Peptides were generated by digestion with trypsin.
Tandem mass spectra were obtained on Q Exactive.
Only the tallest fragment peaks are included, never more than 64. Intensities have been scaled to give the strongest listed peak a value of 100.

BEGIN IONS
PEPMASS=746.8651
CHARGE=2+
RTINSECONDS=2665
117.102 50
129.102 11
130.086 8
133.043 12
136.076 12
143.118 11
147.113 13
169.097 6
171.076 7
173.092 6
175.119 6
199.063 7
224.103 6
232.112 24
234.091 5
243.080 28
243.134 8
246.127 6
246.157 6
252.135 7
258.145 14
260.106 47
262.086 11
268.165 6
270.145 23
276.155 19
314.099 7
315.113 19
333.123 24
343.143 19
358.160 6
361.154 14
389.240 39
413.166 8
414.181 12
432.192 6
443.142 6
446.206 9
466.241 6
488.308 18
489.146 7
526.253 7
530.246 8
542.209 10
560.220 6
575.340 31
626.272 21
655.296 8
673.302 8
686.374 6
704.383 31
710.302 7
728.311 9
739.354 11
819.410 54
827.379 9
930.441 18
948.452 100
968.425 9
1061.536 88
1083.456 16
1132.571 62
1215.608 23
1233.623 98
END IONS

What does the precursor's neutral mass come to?
Taking the proton mass 1.00728 off the m/z and then multiplying by 2 gives 1491.716 Da.

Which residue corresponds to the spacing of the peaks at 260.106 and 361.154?
The separation is 101.048, consistent with threonine (T) at residue mass 101.048.

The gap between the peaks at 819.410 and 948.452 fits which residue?
The gap is 129.042, which matches glutamate (E), residue mass 129.043.

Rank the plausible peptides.
VC(cam)TALEDESVLEK
Estimated confidence: near certain, 99%

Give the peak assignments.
[(129.102, "y1-H2O+"), (130.086, "y1-NH3+"), (133.043, "imm(C(cam))"), (147.113, "y1+"), (173.092, "internal-TA"), (232.112, "a2+"), (234.091, "internal-C(cam)T-CO"), (243.134, "internal-LE"), (258.145, "y2-H2O+"), (260.106, "b2+"), (262.086, "internal-C(cam)T"), (276.155, "y2+"), (315.113, "internal-C(cam)TA-H2O"), (333.123, "internal-C(cam)TA"), (343.143, "b3-H2O+"), (358.160, "internal-LED"), (361.154, "b3+"), (389.240, "y3+"), (414.181, "b4-H2O+"), (432.192, "b4+"), (446.206, "internal-C(cam)TAL"), (488.308, "y4+"), (575.340, "y5+"), (686.374, "y6-H2O+"), (704.383, "y6+"), (819.410, "y7+"), (930.441, "y8-H2O+"), (948.452, "y8+"), (1061.536, "y9+"), (1132.571, "y10+"), (1215.608, "y11-H2O+"), (1233.623, "y11+")]
Looks chimeric with: LC(cam)QAAEDM(ox)GYDNDIC(cam)GYAR [z=3] - y1+ 175.119, y2+ 246.157, y4+ 466.241, y5+ 626.272, b6+ 673.302, y6+ 739.354, y8+ 968.425, y9+ 1083.456